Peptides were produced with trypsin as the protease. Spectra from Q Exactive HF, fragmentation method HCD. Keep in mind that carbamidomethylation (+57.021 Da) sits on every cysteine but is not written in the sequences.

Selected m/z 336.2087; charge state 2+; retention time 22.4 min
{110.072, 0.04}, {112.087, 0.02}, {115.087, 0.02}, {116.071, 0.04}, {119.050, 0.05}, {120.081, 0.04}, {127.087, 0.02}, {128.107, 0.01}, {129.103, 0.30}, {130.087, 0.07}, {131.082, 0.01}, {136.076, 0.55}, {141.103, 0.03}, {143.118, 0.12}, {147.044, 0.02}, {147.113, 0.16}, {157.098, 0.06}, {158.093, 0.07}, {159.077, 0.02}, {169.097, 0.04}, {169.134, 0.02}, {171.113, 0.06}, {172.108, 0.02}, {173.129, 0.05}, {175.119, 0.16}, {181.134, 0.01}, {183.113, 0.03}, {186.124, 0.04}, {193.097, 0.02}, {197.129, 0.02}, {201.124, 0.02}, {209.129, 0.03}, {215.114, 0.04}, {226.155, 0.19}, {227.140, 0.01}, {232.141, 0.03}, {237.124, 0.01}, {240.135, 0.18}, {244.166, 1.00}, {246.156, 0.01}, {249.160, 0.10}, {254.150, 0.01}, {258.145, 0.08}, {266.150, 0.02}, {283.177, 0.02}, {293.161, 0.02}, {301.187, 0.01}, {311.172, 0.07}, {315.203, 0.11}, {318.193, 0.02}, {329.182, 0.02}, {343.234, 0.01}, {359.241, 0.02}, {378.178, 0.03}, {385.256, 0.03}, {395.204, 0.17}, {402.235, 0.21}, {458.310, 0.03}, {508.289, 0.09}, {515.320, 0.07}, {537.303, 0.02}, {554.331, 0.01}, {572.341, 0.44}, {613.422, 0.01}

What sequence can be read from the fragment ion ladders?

Since the precursor at m/z 336.2087 has charge 2+, its neutral mass is 670.403 Da.

The y series goes from the C-terminus, and its starting value is water plus a proton (19.018):
y1 147.113: +128.095 = K
y2 244.166: +97.053 = P
y3 315.203: +71.037 = A
y4 402.235: +87.032 = S
y5 515.320: +113.085 = L/I
y6 572.341: +57.021 = G
Interval from the last y ion to the full peptide (MH+): 99.07 = V

The sequence assigned to this spectrum is VGISAPK, and its computed mass is 670.401 Da. The masses do not tell L from I, so that choice is not read from the ladders.

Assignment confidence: 99%
Ion assignments: 244.166 -> y2, 572.341 -> y6, 129.103 -> a2, 402.235 -> y4, 226.155 -> y2-H2O, 240.135 -> int GIS-H2O, 147.113 -> y1, 143.118 -> int GI-CO, 315.203 -> y3, 249.160 -> y5-H2O^2, 258.145 -> int GIS, 130.087 -> y1-NH3, 515.320 -> y5, 171.113 -> int GI, 157.098 -> b2, 173.129 -> int IS-CO, 169.097 -> int AP, 141.103 -> int AP-CO, 183.113 -> int IS-H2O, 201.124 -> int IS, 159.077 -> int SA, 329.182 -> int GISA, 227.140 -> y2-NH3, 554.331 -> y6-H2O, 131.082 -> int SA-CO